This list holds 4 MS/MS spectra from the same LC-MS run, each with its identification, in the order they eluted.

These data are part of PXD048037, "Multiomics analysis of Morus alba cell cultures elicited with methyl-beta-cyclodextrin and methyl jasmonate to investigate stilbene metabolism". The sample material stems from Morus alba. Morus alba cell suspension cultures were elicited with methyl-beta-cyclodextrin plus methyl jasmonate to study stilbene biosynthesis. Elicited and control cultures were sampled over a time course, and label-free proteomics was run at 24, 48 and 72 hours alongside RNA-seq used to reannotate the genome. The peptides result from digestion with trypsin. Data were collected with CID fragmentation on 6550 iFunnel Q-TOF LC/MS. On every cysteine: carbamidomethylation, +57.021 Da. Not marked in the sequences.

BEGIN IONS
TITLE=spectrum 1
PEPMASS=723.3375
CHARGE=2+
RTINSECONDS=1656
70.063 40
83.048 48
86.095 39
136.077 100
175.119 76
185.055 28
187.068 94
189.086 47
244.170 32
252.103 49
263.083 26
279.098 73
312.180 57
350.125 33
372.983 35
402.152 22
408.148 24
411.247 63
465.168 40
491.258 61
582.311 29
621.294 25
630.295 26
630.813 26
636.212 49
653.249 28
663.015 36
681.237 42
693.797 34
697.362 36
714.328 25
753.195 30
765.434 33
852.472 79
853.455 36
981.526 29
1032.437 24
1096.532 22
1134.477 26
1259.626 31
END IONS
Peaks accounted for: [(175.119, "y1 +R"), (312.180, "y2 +H"), (411.247, "y3 +V"), (765.434, "y7"), (852.472, "y8 +S"), (981.526, "y9 +E"), (491.258, "y9++"), (1096.532, "y10 +D"), (1259.626, "y11 +Y"), (630.295, "y11++"), (187.068, "b2 +GE"), (465.168, "b4 +YD"), (681.237, "b6 +ES"), (1134.477, "b11"), (621.294, "y11-H2O++"), (714.328, "p-H2O++"), (279.098, "internal YD"), (70.063, "imm. P"), (86.095, "imm. L/I"), (136.077, "imm. Y")]
Proposed peptides:
- GEYDESGPSIVHR, probability 0.99
Chemical formula: C61H92N18O23
Precursor error: +1.5 ppm
Bond coverage: 8 of 12

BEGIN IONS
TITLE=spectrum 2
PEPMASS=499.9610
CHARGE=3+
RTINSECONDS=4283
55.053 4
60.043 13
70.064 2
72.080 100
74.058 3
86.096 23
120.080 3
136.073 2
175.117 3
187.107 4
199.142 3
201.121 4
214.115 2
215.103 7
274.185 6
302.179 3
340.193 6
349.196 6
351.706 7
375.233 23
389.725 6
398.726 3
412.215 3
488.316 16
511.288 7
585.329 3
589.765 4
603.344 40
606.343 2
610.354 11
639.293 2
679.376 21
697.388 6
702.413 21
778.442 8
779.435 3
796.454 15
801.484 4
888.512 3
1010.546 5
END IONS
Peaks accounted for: [(175.117, "y1 +R"), (274.185, "y2 +V"), (375.233, "y3 +T"), (488.316, "y4 +L"), (603.344, "y5 +D"), (302.179, "y5++"), (702.413, "y6 +V"), (351.706, "y6++"), (801.484, "y7 +V"), (888.512, "y8 +S"), (511.288, "b5"), (610.354, "b6 +V"), (697.388, "b7 +S"), (796.454, "b8 +V"), (1010.546, "b10 +VD"), (585.329, "y5-H2O"), (679.376, "b7-H2O"), (778.442, "b8-H2O"), (779.435, "b8-NH3"), (187.107, "internal VS"), (199.142, "internal VV"), (201.121, "internal TV"), (215.103, "internal VD"), (412.215, "internal PTVN"), (60.043, "imm. S"), (70.064, "imm. P"), (72.080, "imm. V"), (86.096, "imm. L/I")]
Proposed peptides:
- VPTVNVSVVDLTVR, probability 0.98
Chemical formula: C66H116N18O21
Precursor error: +3.3 ppm
Bond coverage: 9 of 13

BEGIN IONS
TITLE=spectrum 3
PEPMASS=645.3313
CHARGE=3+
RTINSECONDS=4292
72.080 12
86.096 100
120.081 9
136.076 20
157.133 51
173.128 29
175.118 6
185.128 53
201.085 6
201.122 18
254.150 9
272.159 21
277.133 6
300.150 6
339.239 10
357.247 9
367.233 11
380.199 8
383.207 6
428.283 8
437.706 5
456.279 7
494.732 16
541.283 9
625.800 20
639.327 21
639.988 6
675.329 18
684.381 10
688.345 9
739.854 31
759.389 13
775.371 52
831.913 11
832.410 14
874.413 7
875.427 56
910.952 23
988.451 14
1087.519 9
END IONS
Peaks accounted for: [(175.118, "y1 +R"), (383.207, "y3 +AH"), (541.283, "y5 +GT"), (688.345, "y6 +F"), (759.389, "y7 +A"), (380.199, "y7++"), (874.413, "y8 +D"), (437.706, "y8++"), (988.451, "y9 +N"), (494.732, "y9++"), (1087.519, "y10 +V"), (625.800, "y11++ +Y"), (675.329, "y12++ +V"), (739.854, "y13++ +E"), (775.371, "y14++ +A"), (831.913, "y15++ +L"), (875.427, "y16++ +S"), (910.952, "y17++ +A"), (185.128, "b2 +LA"), (272.159, "b3 +S"), (456.279, "b5 +LA"), (684.381, "b7 +EV"), (254.150, "b3-H2O"), (367.233, "b4-H2O"), (157.133, "a2"), (428.283, "a5"), (639.327, "p-H2O+++"), (173.128, "internal SL-CO"), (201.085, "internal AE"), (201.122, "internal SL"), (72.080, "imm. V"), (86.096, "imm. L/I"), (120.081, "imm. F"), (136.076, "imm. Y"), (832.410, "y15++ iso1")]
Proposed peptides:
- LASLAEVYVNDAFGTAHR, probability 0.90
- LASLADLYVNDAFGTAHR, probability 0.05
Different peptides fit this precursor.
Chemical formula: C86H132N24O27
Precursor error: +1.4 ppm
Bond coverage: 15 of 17

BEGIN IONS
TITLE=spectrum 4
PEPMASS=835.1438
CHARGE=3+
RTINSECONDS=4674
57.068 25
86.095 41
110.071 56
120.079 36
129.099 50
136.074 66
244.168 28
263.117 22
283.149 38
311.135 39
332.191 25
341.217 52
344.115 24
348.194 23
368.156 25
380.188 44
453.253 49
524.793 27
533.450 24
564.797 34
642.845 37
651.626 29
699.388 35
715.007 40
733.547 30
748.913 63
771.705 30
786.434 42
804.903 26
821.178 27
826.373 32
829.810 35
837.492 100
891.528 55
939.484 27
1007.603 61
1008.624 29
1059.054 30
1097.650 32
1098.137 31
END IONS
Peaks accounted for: [(837.492, "y9"), (1007.603, "y11 +GL"), (311.135, "b2 +YF"), (368.156, "b3 +G"), (564.797, "b10++"), (642.845, "b12++ +VG"), (699.388, "b13++ +I"), (748.913, "b14++ +V"), (283.149, "a2"), (341.217, "internal LGGL"), (86.095, "imm. L/I"), (110.071, "imm. H"), (120.079, "imm. F"), (136.074, "imm. Y")]
Proposed peptides:
- YFGLDKPGLHVGIVGLGGLGHVAVK, probability 0.90
Chemical formula: C118H187N31O29
Precursor error: -0.6 ppm
Bond coverage: 7 of 24